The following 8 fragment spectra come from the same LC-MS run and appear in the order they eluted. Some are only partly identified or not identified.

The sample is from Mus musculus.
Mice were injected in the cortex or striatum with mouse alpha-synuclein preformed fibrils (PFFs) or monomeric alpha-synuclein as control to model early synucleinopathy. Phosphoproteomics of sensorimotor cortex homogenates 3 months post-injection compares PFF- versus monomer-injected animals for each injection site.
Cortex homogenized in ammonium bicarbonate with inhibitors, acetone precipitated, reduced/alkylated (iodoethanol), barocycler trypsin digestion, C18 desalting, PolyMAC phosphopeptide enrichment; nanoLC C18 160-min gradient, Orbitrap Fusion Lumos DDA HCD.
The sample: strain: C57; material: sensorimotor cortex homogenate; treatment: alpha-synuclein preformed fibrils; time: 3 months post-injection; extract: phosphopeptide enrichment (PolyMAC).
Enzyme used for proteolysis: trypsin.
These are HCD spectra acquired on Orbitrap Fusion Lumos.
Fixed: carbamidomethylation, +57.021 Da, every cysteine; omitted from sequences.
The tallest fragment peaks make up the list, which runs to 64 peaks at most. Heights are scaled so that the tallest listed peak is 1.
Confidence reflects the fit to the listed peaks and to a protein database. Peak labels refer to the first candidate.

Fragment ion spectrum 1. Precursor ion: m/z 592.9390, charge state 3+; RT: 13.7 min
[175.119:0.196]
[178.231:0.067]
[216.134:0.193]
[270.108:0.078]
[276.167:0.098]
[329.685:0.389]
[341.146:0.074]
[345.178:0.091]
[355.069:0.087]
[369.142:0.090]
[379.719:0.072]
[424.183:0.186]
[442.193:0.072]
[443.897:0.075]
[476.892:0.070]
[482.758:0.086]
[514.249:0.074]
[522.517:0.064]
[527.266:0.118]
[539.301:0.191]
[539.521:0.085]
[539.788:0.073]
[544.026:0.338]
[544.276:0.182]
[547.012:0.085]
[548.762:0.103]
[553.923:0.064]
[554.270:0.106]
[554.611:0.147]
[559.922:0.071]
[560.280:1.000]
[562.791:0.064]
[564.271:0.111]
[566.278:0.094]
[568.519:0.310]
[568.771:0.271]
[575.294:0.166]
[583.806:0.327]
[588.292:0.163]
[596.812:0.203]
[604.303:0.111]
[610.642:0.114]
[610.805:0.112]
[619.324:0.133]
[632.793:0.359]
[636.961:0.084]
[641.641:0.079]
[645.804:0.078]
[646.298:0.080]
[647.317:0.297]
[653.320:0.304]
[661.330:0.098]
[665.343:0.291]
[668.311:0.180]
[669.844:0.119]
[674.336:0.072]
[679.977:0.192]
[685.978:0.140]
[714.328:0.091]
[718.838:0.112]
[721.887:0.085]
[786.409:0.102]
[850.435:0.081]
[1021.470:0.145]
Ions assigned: 175.119 [y1+]; 270.108 [b3+]; 276.167 [y2+]; 329.685 [y5++]; 341.146 [b4+]; 424.183 [b5-H2O+]; 442.193 [b5+]; 560.280 [precursor-H3PO4+++]; 583.806 [y10-H3PO4++]; 619.324 [y11-H3PO4++]; 632.793 [y10++]; 668.311 [y11++]; 669.844 [y12-H3PO4++]; 718.838 [y12++]; 1021.470 [b11-H3PO4+]
Putative peptide: [Gln->pyro-Glu]-QASATAPGRES[Phospho]PRETR (very likely)
Precursor mass error: -0.0 ppm
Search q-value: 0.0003
Observed mass: 1775.795 Da
Order not fixed by the main ion series: Q1-S3, P7-S11, P12-E14

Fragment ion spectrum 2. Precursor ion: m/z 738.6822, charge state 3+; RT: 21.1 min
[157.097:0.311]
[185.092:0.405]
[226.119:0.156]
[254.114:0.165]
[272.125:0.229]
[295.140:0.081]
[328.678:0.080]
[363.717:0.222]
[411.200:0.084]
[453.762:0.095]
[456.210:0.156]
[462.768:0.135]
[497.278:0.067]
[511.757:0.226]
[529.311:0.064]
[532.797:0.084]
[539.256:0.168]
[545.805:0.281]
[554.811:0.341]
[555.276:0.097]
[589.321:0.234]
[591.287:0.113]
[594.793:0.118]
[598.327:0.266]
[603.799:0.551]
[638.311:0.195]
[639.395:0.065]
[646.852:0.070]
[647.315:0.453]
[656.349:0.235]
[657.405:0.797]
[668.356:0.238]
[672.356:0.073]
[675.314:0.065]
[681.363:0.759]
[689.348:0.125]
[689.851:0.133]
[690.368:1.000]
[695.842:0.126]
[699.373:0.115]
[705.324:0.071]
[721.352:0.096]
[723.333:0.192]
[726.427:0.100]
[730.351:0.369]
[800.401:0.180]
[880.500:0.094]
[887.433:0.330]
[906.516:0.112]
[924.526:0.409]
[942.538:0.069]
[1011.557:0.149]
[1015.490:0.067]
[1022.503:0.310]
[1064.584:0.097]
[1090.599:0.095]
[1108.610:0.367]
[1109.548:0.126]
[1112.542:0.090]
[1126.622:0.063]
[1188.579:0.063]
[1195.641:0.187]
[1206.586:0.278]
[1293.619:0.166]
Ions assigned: 328.678 [y5++]; 591.287 [y11-H3PO4++]; 656.349 [y5+]; 689.348 [y13-H3PO4++]; 689.851 [y13-H3PO4++ M+1]; 800.401 [y7+]; 887.433 [y8+]; 1015.490 [y9+]; 1112.542 [y10+]
Putative peptide: LSPQGQQPVS[Phospho]PQSGSPQQQR (very likely)
Precursor mass error: +1.0 ppm
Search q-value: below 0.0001
Observed mass: 2213.025 Da
Order not fixed by the main ion series: L1-S10, G14-S15, P16-R20

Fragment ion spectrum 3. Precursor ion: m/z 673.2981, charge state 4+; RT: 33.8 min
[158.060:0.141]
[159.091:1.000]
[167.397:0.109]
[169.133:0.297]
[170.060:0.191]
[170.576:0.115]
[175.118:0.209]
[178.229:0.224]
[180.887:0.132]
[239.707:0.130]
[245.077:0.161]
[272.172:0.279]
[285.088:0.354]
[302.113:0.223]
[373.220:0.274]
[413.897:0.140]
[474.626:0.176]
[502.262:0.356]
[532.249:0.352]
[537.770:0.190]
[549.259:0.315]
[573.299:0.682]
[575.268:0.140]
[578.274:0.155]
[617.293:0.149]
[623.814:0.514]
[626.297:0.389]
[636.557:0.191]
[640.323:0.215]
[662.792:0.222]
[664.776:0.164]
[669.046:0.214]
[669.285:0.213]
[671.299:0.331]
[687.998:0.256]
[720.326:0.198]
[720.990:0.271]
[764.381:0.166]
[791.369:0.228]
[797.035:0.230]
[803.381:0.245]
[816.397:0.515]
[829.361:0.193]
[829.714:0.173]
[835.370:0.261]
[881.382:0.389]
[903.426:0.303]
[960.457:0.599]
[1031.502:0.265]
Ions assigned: 159.091 [immonium W]; 175.118 [y1+]; 245.077 [int. DE]; 272.172 [y2+]; 302.113 [b2+]; 373.220 [y3+]; 502.262 [y4+]; 549.259 [y10++]; 573.299 [y5+]; 617.293 [y12-H2O++]; 626.297 [y12++]; 669.046 [precursor-NH3++++]; 671.299 [b11-H3PO4++]; 720.326 [y19+++]; 803.381 [y15-H3PO4++]; 816.397 [y7+]; 835.370 [y22+++]; 903.426 [y8+]; 960.457 [y9+]
Putative peptide: WDETPKTERDT[Phospho]PGHGSGWAETPR (likely) / WDET[Phospho]PKTERDTPGHGSGWAETPR (long shot) / WDETPKT[Phospho]ERDTPGHGSGWAETPR (long shot)
The doubt is over which residue is modified.
Observed mass: 2689.163 Da

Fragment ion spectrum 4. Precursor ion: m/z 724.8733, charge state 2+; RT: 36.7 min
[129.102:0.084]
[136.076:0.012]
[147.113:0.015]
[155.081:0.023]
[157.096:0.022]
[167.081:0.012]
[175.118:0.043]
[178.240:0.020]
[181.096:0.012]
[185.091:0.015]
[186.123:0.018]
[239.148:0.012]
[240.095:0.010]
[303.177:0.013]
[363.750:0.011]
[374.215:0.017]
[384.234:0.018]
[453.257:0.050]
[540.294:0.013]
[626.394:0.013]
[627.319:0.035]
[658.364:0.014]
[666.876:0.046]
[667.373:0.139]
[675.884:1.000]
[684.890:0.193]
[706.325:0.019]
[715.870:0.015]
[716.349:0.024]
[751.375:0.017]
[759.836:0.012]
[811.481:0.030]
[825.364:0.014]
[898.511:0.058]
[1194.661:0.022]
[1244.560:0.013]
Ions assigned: 157.096 [int. SP-CO]; 167.081 [int. SP-H2O]; 175.118 [y1+]; 185.091 [int. SP]; 239.148 [b2-NH3+]; 303.177 [y3+]; 374.215 [y4+]; 384.234 [b3+]; 453.257 [b4-H3PO4+]; 540.294 [b5-H3PO4+]; 675.884 [precursor-H3PO4++]; 715.870 [precursor-H2O++]; 716.349 [precursor-NH3++]; 751.375 [b7-H3PO4+]; 811.481 [y8+]; 898.511 [y9+]; 1194.661 [y12-H3PO4+]
Putative peptide: RVQS[Phospho]SPNLLAAGR (near certain)
Precursor mass error: +1.6 ppm
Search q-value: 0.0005
Observed mass: 1447.732 Da
Order not fixed by the main ion series: R1-Q3, P6-L9, A11-G12

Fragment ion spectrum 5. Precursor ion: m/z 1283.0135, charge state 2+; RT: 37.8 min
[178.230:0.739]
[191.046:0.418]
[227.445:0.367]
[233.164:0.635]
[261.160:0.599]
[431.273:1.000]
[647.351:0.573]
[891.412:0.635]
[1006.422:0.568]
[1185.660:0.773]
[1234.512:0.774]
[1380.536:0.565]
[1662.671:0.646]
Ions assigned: 233.164 [a2+]; 261.160 [b2+]; 431.273 [y4+]; 647.351 [y6+]; 891.412 [y8+]; 1662.671 [y15-H3PO4+]
Putative peptide: FLESAAADVS[Phospho]DEDEDEDTDGRAK (toss-up)
Observed mass: 2564.012 Da

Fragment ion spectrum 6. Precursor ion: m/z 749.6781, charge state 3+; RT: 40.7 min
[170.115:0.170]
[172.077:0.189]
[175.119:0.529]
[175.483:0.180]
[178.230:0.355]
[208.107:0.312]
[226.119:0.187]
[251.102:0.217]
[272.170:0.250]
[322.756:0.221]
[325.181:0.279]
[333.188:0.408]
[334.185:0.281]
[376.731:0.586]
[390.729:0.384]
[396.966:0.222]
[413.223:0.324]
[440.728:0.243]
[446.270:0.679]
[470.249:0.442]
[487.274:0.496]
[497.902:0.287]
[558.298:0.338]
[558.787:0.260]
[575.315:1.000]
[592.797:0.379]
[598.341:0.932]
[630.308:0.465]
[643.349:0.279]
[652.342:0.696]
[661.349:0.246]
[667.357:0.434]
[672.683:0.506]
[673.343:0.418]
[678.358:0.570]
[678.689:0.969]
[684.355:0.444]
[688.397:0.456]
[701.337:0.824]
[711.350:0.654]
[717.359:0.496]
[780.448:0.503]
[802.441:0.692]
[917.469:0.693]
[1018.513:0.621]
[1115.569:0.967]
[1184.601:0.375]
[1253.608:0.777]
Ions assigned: 175.119 [y1+]; 333.188 [y3+]; 334.185 [b6-H3PO4++]; 390.729 [b7-H3PO4++]; 413.223 [b3+]; 446.270 [y4+]; 470.249 [b4+]; 575.315 [y5+]; 592.797 [y11-H3PO4++]; 598.341 [b5+]; 667.357 [b6-H3PO4+]; 688.397 [y6+]; 780.448 [b7-H3PO4+]; 802.441 [y7+]; 917.469 [y8+]; 1018.513 [y9+]; 1115.569 [y10+]; 1184.601 [y11-H3PO4+]
Putative peptide: RQQGKS[Phospho]LSS[Phospho]PTDNLELSAR (very likely) / RQQGKS[Phospho]LS[Phospho]SPTDNLELSAR (long shot)
The doubt is over which residue is modified.
Precursor mass error: +1.4 ppm
Observed mass: 2246.012 Da
Order not fixed by the main ion series: R1-Q3, S6-S9, S17-A18

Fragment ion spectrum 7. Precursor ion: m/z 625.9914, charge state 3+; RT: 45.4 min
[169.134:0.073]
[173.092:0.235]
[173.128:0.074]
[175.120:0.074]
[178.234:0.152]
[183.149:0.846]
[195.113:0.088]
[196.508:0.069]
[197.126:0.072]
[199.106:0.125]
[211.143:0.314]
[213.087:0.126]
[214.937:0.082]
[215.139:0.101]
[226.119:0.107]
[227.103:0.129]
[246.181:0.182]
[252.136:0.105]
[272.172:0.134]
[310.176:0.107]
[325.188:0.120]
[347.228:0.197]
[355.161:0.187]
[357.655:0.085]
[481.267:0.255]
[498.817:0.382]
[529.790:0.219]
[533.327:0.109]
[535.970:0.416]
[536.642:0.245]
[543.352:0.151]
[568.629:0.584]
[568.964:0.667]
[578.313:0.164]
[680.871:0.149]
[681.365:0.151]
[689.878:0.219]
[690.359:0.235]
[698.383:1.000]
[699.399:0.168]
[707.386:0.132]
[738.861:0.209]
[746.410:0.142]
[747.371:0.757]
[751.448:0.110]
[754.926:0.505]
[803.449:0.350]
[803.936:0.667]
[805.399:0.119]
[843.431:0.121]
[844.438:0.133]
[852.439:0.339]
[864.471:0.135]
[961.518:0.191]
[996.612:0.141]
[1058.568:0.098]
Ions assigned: 173.092 [b2+]; 215.139 [y4-NH3++]; 246.181 [y2+]; 252.136 [b3-H2O+]; 325.188 [int. PLN]; 347.228 [y3+]; 498.817 [y9++]; 533.327 [y10-H3PO4++]; 543.352 [y5+]; 568.629 [y15+++]; 568.964 [y15+++ M+1]; 690.359 [y12++]; 698.383 [y13-H3PO4++]; 738.861 [y13-NH3++]; 747.371 [y13++]; 754.926 [y14-H3PO4++]; 803.449 [y15-H3PO4++]; 843.431 [y15-H2O++]; 852.439 [y15++]; 996.612 [y9+]
Putative peptide: ATPLNSES[Phospho]PVRTPVTVK (very likely) / ATPLNS[Phospho]ESPVRTPVTVK (long shot)
The doubt is over which residue is modified.
Precursor mass error: +1.1 ppm
Observed mass: 1874.952 Da
Order not fixed by the main ion series: A1-T2, P3-L4, S6-S8, P9-T12, P13-V14, V16-K17

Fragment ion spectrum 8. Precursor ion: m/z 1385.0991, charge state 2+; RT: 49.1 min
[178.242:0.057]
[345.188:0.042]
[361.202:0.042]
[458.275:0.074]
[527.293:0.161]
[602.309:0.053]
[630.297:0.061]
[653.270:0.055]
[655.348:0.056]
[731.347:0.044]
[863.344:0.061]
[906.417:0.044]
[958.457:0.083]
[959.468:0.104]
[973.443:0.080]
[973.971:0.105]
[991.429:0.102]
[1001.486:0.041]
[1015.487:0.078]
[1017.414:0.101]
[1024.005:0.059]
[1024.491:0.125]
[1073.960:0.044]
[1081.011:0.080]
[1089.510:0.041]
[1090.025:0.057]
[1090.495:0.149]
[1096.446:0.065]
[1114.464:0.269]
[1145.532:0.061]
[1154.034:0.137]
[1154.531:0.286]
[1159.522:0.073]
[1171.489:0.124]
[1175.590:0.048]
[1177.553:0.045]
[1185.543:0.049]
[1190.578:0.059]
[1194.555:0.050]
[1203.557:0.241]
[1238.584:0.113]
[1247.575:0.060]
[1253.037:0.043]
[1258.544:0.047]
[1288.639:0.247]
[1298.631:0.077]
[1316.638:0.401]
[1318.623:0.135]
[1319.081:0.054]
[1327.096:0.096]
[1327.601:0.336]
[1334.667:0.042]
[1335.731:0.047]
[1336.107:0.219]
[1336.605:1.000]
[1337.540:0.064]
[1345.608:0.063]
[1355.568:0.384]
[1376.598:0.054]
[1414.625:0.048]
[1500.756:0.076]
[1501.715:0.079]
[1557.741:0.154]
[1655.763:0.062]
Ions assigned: 345.188 [b3+]; 458.275 [b4+]; 527.293 [b5-H3PO4+]; 653.270 [int. PGHTME]; 655.348 [b6-H3PO4+]; 863.344 [y7+]; 958.457 [b9-H3PO4+]; 1017.414 [y9+]; 1024.005 [b21-H3PO4++]; 1089.510 [b22-H3PO4++]; 1096.446 [y10-H2O+]; 1114.464 [y10+]; 1154.034 [b23-H3PO4++]; 1154.531 [b23-H3PO4++ M+1]; 1171.489 [y11+]; 1203.557 [b12-H3PO4+]; 1258.544 [y12+]; 1316.638 [b13-H3PO4+]; 1336.107 [precursor-H3PO4++]; 1337.540 [y13-H2O+]; 1355.568 [y13+]; 1376.598 [precursor-NH3++]; 1414.625 [b13+]; 1500.756 [b15-H3PO4+]; 1557.741 [b16-H3PO4+]
Putative peptide: SRTLS[Phospho]QSSESGTLPSGPPGHTMEVSC (toss-up) / S[Phospho]RTLSQSSESGTLPSGPPGHTMEVSC (long shot) / SRTLSQSS[Phospho]ESGTLPSGPPGHTMEVSC (long shot) / SRTLSQSSESGT[Phospho]LPSGPPGHTMEVSC (long shot)
The doubt is over which residue is modified.
Observed mass: 2768.184 Da